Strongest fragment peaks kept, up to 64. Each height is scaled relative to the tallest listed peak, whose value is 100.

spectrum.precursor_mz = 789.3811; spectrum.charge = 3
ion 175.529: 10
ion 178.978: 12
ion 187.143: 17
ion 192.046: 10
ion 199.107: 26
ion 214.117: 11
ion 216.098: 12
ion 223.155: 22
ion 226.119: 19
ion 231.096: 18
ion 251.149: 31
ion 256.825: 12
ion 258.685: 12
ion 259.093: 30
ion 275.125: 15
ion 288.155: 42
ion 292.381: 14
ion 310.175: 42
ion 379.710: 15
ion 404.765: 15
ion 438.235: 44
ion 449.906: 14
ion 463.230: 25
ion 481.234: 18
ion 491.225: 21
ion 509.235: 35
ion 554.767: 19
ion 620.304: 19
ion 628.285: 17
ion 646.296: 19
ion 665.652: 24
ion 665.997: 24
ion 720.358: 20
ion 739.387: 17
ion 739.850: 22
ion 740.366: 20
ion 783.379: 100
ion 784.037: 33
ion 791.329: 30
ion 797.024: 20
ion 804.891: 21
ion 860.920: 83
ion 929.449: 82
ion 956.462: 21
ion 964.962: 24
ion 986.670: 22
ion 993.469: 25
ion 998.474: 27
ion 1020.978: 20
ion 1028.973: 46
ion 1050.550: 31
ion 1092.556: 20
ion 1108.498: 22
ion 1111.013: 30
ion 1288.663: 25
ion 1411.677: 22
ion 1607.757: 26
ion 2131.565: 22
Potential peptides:
- EELHHLETEALRPEEDGAYK, probability 90%
Precursor mass error: +1.2 ppm; Bond coverage: 9 of 19; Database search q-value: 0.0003; Observed mass: 2365.121 Da
Peak identities:
ion 175.529: 10 = ?
ion 178.978: 12 = ?
ion 187.143: 17 = ?
ion 192.046: 10 = ?
ion 199.107: 26 = ?
ion 214.117: 11 = ?
ion 216.098: 12 = ?
ion 223.155: 22 = internal-LH-CO
ion 226.119: 19 = ?
ion 231.096: 18 = a2
ion 251.149: 31 = internal-LH
ion 256.825: 12 = ?
ion 258.685: 12 = ?
ion 259.093: 30 = b2
ion 275.125: 15 = internal-HH
ion 288.155: 42 = ?
ion 292.381: 14 = ?
ion 310.175: 42 = y2
ion 379.710: 15 = ?
ion 404.765: 15 = ?
ion 438.235: 44 = y4
ion 449.906: 14 = ?
ion 463.230: 25 = ?
ion 481.234: 18 = ?
ion 491.225: 21 = b4-H2O
ion 509.235: 35 = b4
ion 554.767: 19 = ?
ion 620.304: 19 = ?
ion 628.285: 17 = b5-H2O
ion 646.296: 19 = b5
ion 665.652: 24 = y17(3+)
ion 665.997: 24 = ?
ion 720.358: 20 = ?
ion 739.387: 17 = ?
ion 739.850: 22 = y13(2+)
ion 740.366: 20 = ?
ion 783.379: 100 = p-H2O(3+)
ion 784.037: 33 = ?
ion 791.329: 30 = ?
ion 797.024: 20 = ?
ion 804.891: 21 = ?
ion 860.920: 83 = y15(2+)
ion 929.449: 82 = y16(2+)
ion 956.462: 21 = ?
ion 964.962: 24 = b16(2+)
ion 986.670: 22 = ?
ion 993.469: 25 = b17(2+)
ion 998.474: 27 = ?
ion 1020.978: 20 = ?
ion 1028.973: 46 = b18(2+)
ion 1050.550: 31 = ?
ion 1092.556: 20 = ?
ion 1108.498: 22 = ?
ion 1111.013: 30 = ?
ion 1288.663: 25 = ?
ion 1411.677: 22 = ?
ion 1607.757: 26 = y14
ion 2131.565: 22 = ?

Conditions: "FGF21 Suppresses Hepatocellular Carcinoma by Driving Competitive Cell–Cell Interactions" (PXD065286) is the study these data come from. Species sampled: Canis lupus familiaris. Sample conditions: strain: MDCK; material: cells; genotype: FLAG-tagged ASK1 stable expression with tetracycline-inducible Scrib shRNA; extract: biotin switch, anti-FLAG immunoprecipitation of ASK1, trypsin digest. The peptides result from digestion with trypsin. Instrument: Q Exactive.